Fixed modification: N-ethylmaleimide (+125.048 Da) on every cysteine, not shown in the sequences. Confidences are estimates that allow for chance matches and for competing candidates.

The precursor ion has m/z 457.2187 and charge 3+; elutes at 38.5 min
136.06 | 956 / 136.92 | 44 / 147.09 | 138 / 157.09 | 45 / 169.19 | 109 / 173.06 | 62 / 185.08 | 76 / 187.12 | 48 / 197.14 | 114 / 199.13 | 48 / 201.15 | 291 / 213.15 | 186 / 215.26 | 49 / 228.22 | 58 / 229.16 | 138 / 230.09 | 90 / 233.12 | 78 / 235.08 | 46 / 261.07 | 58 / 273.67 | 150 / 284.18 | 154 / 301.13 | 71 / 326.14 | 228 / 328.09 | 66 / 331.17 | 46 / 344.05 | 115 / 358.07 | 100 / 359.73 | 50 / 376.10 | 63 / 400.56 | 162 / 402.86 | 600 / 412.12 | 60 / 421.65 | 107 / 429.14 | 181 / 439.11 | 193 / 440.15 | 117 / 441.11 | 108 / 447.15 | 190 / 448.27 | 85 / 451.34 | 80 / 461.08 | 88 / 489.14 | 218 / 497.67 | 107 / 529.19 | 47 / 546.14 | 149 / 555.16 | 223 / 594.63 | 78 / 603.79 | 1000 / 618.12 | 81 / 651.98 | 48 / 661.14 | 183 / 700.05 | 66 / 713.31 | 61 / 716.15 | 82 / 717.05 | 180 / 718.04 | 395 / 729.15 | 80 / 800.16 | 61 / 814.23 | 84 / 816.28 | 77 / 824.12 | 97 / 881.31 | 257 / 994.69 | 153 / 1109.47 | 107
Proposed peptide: YPDLYGDVYHK
Est. probability: 99%
Close rivals: none found
Modified residues: none
Chemical formula: C65H88N14O19
Calculated monoisotopic mass: 1368.6350 Da
Mass error: -0.5 ppm
Intensity explained: 60%
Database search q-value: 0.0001
Precursor neutral mass: 1368.634 Da
Interpreted peaks:
136.06 | 956 = immonium Y / 136.92 | 44 = unknown / 147.09 | 138 = y1 / 157.09 | 45 = unknown / 169.19 | 109 = unknown / 173.06 | 62 = unknown / 185.08 | 76 = unknown / 187.12 | 48 = unknown / 197.14 | 114 = unknown / 199.13 | 48 = unknown / 201.15 | 291 = unknown / 213.15 | 186 = unknown / 215.26 | 49 = unknown / 228.22 | 58 = unknown / 229.16 | 138 = unknown / 230.09 | 90 = unknown / 233.12 | 78 = a2 / 235.08 | 46 = unknown / 261.07 | 58 = b2 / 273.67 | 150 = y4 2+ / 284.18 | 154 = y2 / 301.13 | 71 = unknown / 326.14 | 228 = unknown / 328.09 | 66 = unknown / 331.17 | 46 = y5 2+ / 344.05 | 115 = unknown / 358.07 | 100 = b3-H2O / 359.73 | 50 = y6 2+ / 376.10 | 63 = b3 / 400.56 | 162 = unknown / 402.86 | 600 = y10 3+ / 412.12 | 60 = unknown / 421.65 | 107 = unknown / 429.14 | 181 = y3-H2O / 439.11 | 193 = unknown / 440.15 | 117 = unknown / 441.11 | 108 = unknown / 447.15 | 190 = y3 / 448.27 | 85 = unknown / 451.34 | 80 = p-H2O 3+ / 461.08 | 88 = a4 / 489.14 | 218 = b4 / 497.67 | 107 = y8 2+ / 529.19 | 47 = y4-NH3 / 546.14 | 149 = y4 / 555.16 | 223 = y9 2+ / 594.63 | 78 = unknown / 603.79 | 1000 = y10 2+ / 618.12 | 81 = unknown / 651.98 | 48 = unknown / 661.14 | 183 = y5 / 700.05 | 66 = unknown / 713.31 | 61 = unknown / 716.15 | 82 = unknown / 717.05 | 180 = unknown / 718.04 | 395 = y6 / 729.15 | 80 = unknown / 800.16 | 61 = unknown / 814.23 | 84 = unknown / 816.28 | 77 = unknown / 824.12 | 97 = b7 / 881.31 | 257 = y7 / 994.69 | 153 = unknown / 1109.47 | 107 = y9

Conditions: The proteins had been digested by trypsin. Fragmentation by HCD; spectra measured on Orbitrap Fusion Lumos. Fragment masses are of low resolution, good to about 0.5 m/z.